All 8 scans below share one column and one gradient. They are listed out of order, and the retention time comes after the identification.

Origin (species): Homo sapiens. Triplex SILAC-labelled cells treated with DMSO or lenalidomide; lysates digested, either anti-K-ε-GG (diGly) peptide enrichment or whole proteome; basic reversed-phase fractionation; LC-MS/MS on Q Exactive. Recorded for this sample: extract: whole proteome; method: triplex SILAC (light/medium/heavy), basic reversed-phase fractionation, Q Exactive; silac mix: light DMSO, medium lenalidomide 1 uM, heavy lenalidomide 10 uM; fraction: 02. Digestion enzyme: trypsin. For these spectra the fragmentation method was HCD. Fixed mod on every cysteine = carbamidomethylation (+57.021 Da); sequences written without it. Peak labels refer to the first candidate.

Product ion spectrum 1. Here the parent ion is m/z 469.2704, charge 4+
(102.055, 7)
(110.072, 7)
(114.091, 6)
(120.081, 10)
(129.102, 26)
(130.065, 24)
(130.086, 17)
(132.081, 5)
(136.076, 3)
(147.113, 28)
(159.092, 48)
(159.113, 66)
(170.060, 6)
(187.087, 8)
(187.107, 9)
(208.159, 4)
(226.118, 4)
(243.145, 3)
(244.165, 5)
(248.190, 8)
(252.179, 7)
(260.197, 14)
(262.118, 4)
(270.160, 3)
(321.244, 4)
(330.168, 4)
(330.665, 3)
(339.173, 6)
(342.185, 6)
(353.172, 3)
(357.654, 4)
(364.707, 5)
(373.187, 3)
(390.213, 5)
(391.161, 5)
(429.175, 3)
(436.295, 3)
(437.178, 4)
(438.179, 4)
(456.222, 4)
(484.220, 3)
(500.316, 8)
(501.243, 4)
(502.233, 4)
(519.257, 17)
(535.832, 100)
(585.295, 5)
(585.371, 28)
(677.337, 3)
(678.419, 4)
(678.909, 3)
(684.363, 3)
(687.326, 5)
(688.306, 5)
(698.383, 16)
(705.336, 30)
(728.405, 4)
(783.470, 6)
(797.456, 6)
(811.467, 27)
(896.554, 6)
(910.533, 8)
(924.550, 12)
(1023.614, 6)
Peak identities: 102.055: Imm-E, 120.081: Imm-F, 129.102: y1-H2O, 130.086: y1-NH3, 147.113: y1, 159.092: Imm-W, 226.118: b2-NH3, 243.145: b2, 260.197: y2, 262.118: internal-NF, 353.172: b5++, 373.187: b3-NH3, 390.213: b3, 391.161: internal-NFE, 500.316: y8++, 501.243: b4-H2O, 502.233: b4-NH3, 519.257: b4, 535.832: y9++, 585.371: y10++, 677.337: a5, 687.326: b5-H2O, 688.306: b5-NH3, 705.336: b5
Peptide call: KNFEWVAERVELLLK
Confidence: 0.99
Retention time: 83.7 min

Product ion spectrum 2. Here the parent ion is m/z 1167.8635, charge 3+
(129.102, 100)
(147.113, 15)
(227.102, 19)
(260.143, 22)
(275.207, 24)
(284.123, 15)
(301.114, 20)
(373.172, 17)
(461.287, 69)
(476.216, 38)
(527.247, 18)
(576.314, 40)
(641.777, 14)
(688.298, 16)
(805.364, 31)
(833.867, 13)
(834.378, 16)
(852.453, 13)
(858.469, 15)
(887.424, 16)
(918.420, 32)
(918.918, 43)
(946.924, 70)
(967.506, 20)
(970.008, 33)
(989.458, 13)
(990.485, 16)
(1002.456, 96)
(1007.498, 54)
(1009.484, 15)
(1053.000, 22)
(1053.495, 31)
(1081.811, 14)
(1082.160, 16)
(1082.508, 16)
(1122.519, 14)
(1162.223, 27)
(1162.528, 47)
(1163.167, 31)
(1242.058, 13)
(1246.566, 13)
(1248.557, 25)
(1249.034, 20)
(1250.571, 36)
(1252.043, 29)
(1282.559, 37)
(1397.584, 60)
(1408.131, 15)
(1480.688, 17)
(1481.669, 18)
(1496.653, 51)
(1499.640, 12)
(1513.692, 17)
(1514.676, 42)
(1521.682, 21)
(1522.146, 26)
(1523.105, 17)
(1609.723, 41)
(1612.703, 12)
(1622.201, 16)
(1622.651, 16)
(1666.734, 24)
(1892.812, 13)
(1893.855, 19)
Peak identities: 129.102: y1-H2O, 147.113: y1, 227.102: internal-EP, 260.143: b2, 275.207: y2, 284.123: internal-ADP, 461.287: y3, 476.216: b4, 527.247: internal-PDKAD, 576.314: y4, 641.777: y10++, 688.298: b6, 805.364: b14++, 833.867: b15++, 887.424: b8, 918.420: y15++, 918.918: y15++ 13C, 946.924: b17++, 990.485: y8-NH3, 1002.456: b9, 1007.498: y8, 1053.000: b19++, 1053.495: b19++ 13C, 1122.519: y9, 1242.058: y21-NH3++, 1246.566: b11, 1250.571: y21++, 1282.559: y10, 1397.584: y11, 1480.688: b13, 1496.653: y12, 1513.692: y26++, 1609.723: b14, 1612.703: y28-H2O++, 1666.734: b15, 1892.812: b17
Peptide call: MKSEPDKADPFSFEGPEIVDCDGCTIDWKK
Confidence: 0.99
Retention time: 68.6 min

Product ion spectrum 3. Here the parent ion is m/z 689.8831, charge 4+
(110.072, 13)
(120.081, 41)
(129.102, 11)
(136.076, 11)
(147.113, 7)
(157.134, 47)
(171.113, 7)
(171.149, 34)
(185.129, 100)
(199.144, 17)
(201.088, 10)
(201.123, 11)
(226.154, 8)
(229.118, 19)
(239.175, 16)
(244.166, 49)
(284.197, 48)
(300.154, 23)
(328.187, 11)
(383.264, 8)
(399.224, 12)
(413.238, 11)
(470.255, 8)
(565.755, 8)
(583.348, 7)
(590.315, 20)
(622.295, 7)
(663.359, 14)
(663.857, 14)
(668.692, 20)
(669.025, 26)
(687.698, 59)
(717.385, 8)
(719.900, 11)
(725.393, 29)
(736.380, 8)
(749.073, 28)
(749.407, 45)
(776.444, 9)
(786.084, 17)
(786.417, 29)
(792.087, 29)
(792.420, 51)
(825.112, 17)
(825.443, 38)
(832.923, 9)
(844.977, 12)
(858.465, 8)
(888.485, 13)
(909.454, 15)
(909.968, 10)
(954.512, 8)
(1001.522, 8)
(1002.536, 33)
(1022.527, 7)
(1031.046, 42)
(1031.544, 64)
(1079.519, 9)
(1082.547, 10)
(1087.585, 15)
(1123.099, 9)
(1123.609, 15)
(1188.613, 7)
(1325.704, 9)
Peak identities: 110.072: Imm-H, 129.102: y1-H2O, 147.113: y1, 157.134: a2, 171.113: internal-AV, 171.149: internal-VV-CO, 185.129: b2, 199.144: internal-VV, 201.088: internal-EA, 201.123: internal-VE-CO, 226.154: y2-H2O, 229.118: internal-VE, 244.166: y2, 284.197: b3, 300.154: internal-VEA, 328.187: internal-VVE, 383.264: b4, 399.224: internal-AVVE, 413.238: internal-VEAL, 583.348: b6, 663.359: y11++, 663.857: y11++ 13C, 668.692: y17+++, 669.025: y17+++ 13C, 687.698: y18+++, 719.900: y12++, 725.393: y19+++, 749.073: y20+++, 749.407: y20+++ 13C, 776.444: y13++, 792.087: y21+++, 792.420: y21+++ 13C, 825.112: y22+++, 825.443: y22+++ 13C, 844.977: y14++, 888.485: y15++, 1002.536: y17++, 1022.527: y18-NH3++, 1031.046: y18++, 1031.544: y18++ 13C, 1087.585: y19++, 1123.099: y20++, 1123.609: y9-H2O, 1325.704: y11
Peptide call: LAVVEALGPMSHLLPSERLEEQLPK
Confidence: 0.99
Retention time: 86.0 min

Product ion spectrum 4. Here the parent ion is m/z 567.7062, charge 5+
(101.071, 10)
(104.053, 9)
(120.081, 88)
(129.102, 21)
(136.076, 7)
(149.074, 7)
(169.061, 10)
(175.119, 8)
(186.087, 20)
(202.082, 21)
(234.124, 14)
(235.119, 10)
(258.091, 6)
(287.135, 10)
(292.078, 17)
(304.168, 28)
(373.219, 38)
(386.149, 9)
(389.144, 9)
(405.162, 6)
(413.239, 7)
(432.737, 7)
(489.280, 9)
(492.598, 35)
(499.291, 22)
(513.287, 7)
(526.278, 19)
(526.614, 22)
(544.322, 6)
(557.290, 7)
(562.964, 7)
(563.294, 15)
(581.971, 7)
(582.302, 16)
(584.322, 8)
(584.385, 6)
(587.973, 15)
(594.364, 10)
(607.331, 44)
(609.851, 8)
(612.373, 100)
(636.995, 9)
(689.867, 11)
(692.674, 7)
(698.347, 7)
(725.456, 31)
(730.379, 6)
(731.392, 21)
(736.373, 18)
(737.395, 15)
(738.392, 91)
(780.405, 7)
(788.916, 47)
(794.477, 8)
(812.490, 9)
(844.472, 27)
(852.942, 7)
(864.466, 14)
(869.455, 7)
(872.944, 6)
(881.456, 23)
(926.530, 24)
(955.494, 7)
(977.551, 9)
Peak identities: 101.071: Imm-Q, 120.081: Imm-F, 175.119: y1, 186.087: internal-GQ, 202.082: internal-SN, 235.119: internal-PH, 258.091: internal-PC, 287.135: internal-GQT, 304.168: y5++, 373.219: y3, 386.149: internal-PCQ, 413.239: internal-LEGI, 432.737: y7++, 489.280: y8++, 492.598: y12+++, 499.291: b5, 526.278: y13+++, 526.614: y13+++ 13C, 587.973: y15+++, 594.364: b6-H2O, 607.331: y5, 609.851: y10++, 612.373: b6, 636.995: y16+++, 689.867: y11++, 725.456: b7, 736.373: y6, 738.392: y12++, 780.405: y13-NH3++, 788.916: y13++, 794.477: b8-H2O, 812.490: b8, 852.942: y14++, 864.466: y7, 872.944: b16++, 881.456: y15++, 926.530: b9, 977.551: y8
Peptide call: KALEGIISNFGQTPCQLLKEPHPTR
Confidence: 0.99
Retention time: 67.8 min

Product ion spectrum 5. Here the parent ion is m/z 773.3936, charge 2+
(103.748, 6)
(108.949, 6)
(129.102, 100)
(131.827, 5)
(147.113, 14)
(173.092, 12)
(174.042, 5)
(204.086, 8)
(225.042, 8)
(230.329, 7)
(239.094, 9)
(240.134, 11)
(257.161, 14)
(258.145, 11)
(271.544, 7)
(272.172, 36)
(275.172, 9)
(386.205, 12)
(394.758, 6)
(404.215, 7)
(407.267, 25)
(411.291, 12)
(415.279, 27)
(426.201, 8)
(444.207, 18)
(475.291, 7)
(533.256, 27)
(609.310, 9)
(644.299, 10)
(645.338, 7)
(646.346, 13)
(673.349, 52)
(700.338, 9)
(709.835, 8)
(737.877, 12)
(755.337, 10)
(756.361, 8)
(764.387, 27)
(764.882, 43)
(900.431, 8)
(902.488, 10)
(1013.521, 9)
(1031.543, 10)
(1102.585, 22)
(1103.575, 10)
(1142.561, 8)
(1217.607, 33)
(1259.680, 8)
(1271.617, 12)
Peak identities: 129.102: y1-H2O, 147.113: y1, 173.092: a2, 257.161: y2-H2O, 258.145: y2-NH3, 275.172: y2, 386.205: y3-H2O, 404.215: y3, 426.201: b4-H2O, 444.207: b4, 533.256: y4, 609.310: y10++, 644.299: b6, 646.346: y5, 673.349: y11++, 700.338: b12++, 737.877: y12++, 764.387: precursor-H2O++, 764.882: precursor-NH3++, 900.431: b8, 902.488: y7, 1013.521: b9, 1031.543: y8, 1102.585: y9, 1142.561: b10, 1217.607: y10, 1271.617: b11
Peptide call: AEKDAEQKIEEQK
Confidence: 0.99
Retention time: 16.1 min

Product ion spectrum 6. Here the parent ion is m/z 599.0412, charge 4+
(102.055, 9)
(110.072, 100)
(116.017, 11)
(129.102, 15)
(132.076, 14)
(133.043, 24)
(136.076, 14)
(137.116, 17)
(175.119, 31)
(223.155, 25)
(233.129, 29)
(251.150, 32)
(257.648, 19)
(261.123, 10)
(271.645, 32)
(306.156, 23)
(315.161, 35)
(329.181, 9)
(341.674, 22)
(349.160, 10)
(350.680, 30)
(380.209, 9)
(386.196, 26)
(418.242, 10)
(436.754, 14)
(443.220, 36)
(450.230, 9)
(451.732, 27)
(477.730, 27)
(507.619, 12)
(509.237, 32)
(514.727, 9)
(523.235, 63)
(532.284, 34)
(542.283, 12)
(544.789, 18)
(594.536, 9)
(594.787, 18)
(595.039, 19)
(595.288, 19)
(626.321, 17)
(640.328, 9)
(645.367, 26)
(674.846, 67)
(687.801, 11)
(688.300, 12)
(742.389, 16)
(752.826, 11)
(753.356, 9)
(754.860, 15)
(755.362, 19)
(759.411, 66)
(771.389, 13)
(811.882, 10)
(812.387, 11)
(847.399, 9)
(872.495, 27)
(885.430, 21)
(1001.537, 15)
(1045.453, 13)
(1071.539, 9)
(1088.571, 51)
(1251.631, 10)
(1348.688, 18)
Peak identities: 102.055: Imm-E, 110.072: Imm-H, 133.043: Imm-C(cam), 136.076: Imm-Y, 175.119: y1, 223.155: a2, 233.129: internal-PY-CO, 251.150: b2, 261.123: internal-PY, 271.645: b5++, 306.156: b6-H2O++, 315.161: b6++, 341.674: b7-H2O++, 349.160: b10+++, 350.680: b7++, 380.209: y6++, 386.196: b8++, 418.242: y3, 436.754: y7++, 443.220: b9++, 450.230: y11+++, 514.727: b10-NH3++, 523.235: b10++, 532.284: y4, 542.283: b5, 544.789: y9++, 594.536: precursor-H2O++++, 594.787: precursor-NH3++++, 595.039: precursor-NH3++++ 13C, 595.288: precursor-NH3++++ 13C2, 626.321: y10++, 645.367: y5, 674.846: y11++, 687.801: b13-H2O++, 688.300: b13-NH3++, 742.389: y6-NH3, 754.860: y12++, 755.362: y12++ 13C, 759.411: y6, 771.389: b8, 811.882: y13++, 812.387: y13++ 13C, 847.399: y14++, 872.495: y7, 885.430: b9, 1001.537: y8, 1071.539: y9-NH3, 1088.571: y9, 1251.631: y10, 1348.688: y11
Peptide call: HLGPHSAANCPYSEINLNKDR
Confidence: 0.99
Retention time: 34.8 min

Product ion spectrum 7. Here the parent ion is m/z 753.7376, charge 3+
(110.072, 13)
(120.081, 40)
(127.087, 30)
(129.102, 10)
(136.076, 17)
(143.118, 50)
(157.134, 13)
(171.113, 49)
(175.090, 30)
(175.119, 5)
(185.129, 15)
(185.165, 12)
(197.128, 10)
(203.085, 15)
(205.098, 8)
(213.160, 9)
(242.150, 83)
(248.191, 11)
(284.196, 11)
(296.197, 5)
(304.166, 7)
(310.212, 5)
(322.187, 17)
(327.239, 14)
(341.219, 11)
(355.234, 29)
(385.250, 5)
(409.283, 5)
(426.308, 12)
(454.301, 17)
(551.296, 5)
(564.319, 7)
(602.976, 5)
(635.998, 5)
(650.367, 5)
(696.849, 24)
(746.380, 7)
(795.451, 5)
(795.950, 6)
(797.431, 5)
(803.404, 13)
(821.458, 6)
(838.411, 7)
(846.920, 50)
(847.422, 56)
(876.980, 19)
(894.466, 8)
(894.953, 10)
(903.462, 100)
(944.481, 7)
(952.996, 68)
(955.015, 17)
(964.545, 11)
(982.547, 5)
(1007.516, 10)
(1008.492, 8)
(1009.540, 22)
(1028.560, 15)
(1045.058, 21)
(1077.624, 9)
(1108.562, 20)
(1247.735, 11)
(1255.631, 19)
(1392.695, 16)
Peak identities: 110.072: Imm-H, 120.081: Imm-F, 143.118: a2, 157.134: internal-LA-CO, 171.113: b2, 175.119: y1, 185.129: internal-LA, 185.165: internal-LV-CO, 213.160: internal-LV, 242.150: b3, 284.196: internal-ALV, 322.187: y2, 327.239: a4, 355.234: b4, 426.308: a5, 454.301: b5, 564.319: y4, 696.849: y11++, 746.380: y12++, 803.404: y13++, 821.458: y6, 838.411: y14-NH3++, 846.920: y14++, 847.422: y14++ 13C, 894.466: y15-H2O++, 894.953: y15-NH3++, 903.462: y15++, 944.481: y16-NH3++, 952.996: y16++, 1007.516: y8, 1009.540: y17++, 1045.058: y18++, 1108.562: y9, 1255.631: y10, 1392.695: y11
Peptide call: GLALVLSNVHFTGEKELEFR
Confidence: 0.90
Retention time: 77.9 min

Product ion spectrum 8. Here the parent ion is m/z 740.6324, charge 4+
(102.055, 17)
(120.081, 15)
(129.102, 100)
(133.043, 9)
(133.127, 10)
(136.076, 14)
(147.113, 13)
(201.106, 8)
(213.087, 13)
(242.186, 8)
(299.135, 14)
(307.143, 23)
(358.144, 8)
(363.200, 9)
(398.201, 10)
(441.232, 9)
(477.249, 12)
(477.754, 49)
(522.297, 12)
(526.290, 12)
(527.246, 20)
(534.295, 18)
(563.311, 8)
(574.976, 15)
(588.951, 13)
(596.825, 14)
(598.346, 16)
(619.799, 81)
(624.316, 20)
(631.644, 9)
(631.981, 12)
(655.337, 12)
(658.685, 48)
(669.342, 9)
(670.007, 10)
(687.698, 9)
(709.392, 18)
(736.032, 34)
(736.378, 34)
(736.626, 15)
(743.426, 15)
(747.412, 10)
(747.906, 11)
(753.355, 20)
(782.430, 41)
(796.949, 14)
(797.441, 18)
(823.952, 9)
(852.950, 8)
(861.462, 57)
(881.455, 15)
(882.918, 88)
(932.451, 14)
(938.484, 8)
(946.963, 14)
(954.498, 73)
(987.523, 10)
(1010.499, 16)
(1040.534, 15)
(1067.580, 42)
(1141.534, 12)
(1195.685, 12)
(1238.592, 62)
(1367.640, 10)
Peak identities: 102.055: Imm-E, 120.081: Imm-F, 129.102: y1-H2O, 133.043: Imm-C(cam), 147.113: y1, 213.087: internal-PD, 242.186: internal-KL, 299.135: internal-PSN, 307.143: y2, 358.144: internal-EPM, 363.200: b6-NH3++, 398.201: internal-PSNV, 441.232: y7++, 477.249: y4, 477.754: b8++, 527.246: internal-PSNVE, 534.295: b9++, 588.951: y15+++, 598.346: b10++, 619.799: y10++, 624.316: y5, 631.644: y16+++, 631.981: y16+++ 13C, 669.342: y17+++, 736.378: b19+++, 747.412: b13++, 753.355: y6, 796.949: b14++, 852.950: b15-NH3++, 861.462: b15++, 881.455: y7, 882.918: y15++, 938.484: b24+++, 946.963: y16++, 954.498: b8, 1010.499: y8, 1067.580: b9, 1141.534: y9, 1195.685: b10, 1238.592: y10, 1367.640: y11
Peptide call: RKLETNPDIKPSNVEPMEKEFGLCK
Confidence: 0.99
Retention time: 53.1 min